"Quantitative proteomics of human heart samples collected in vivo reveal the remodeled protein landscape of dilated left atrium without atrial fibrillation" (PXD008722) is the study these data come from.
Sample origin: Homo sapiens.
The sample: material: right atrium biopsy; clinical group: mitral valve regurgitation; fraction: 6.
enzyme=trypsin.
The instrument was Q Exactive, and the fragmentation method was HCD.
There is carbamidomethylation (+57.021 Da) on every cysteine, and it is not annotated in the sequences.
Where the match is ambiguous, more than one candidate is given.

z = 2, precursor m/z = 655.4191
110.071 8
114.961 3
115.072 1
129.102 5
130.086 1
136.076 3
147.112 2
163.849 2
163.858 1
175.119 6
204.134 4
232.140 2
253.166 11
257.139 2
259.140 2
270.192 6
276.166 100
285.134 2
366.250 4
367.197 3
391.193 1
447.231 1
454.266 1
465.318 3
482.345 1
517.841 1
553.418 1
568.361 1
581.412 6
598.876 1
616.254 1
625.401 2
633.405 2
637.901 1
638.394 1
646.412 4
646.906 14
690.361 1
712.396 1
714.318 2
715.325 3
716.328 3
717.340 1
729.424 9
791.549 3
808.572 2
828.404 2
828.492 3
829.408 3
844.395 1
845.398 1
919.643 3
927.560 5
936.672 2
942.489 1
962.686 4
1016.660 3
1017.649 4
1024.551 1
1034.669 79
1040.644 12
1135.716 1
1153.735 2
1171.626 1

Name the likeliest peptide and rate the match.
1. LRIVVPLKDTR | 99%

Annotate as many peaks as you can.
276.166 y2, 1034.669 b9, 646.906 parent-17(2+), 1040.644 y9, 253.166 b2-17, 729.424 y6, 175.119 y1, 270.192 b2, 581.412 b5, 927.560 y8, 1017.649 b9-17, 366.250 b3-17, 646.412 parent-18(2+), 919.643 b8, 828.492 y7, 1016.660 b9-18, 465.318 b4-17, 791.549 b7, 259.140 y2-17, 482.345 b4, 598.876 y10(2+), 553.418 a5, 391.193 y3, 1135.716 b10, 712.396 y6-17, 454.266 internal PLKD, 517.841 b9(2+), 568.361 b10(2+)

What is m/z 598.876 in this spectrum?
That's y10(2+) at m/z 598.876, in other words the last 10 residues (RIVVPLKDTR), charge 2+.

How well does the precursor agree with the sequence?
The calculated m/z is 655.4194, so the error is -0.4 ppm.

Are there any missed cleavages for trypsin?
The number of missed sites is 2: after R2 and K8.